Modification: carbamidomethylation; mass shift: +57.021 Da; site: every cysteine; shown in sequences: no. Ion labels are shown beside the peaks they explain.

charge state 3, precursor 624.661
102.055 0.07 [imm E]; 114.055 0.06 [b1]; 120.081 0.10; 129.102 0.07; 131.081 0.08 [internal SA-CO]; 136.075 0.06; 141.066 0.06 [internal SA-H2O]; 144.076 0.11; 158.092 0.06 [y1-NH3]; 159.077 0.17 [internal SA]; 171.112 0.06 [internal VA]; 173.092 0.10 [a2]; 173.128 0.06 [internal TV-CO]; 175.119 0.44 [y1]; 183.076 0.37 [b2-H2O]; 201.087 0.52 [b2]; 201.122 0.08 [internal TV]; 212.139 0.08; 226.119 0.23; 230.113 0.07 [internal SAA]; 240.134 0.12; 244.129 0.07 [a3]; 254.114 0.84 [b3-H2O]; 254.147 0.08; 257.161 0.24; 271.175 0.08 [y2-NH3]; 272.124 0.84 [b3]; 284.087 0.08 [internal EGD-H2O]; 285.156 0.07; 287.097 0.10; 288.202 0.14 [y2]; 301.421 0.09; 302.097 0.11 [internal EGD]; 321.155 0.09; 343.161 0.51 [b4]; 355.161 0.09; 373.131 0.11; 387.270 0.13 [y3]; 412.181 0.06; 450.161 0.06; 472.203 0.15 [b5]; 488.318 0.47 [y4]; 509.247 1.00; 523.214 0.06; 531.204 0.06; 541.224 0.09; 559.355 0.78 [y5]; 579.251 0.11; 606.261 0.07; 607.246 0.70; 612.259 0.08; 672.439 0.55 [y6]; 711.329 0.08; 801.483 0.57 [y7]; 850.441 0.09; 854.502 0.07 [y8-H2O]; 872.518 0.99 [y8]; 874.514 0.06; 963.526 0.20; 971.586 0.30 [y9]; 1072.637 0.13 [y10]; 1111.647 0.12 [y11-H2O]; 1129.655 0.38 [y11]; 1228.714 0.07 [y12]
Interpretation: (+42.01)-ASAAEGDVGTVAELATVLR, probability 99%
Share of listed intensity explained: 69% | From protein: Lysophospholipid acyltransferase 5 (LPCAT3, A0A9L0R8S0) | Position in protein: 2-20 | Order taken from the database: G6-D7

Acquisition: Species sampled: Equus caballus. The sample: material: embryo (conceptus). Cleavage enzyme: trypsin. The spectra come from Q Exactive HF, and fragmentation was by HCD.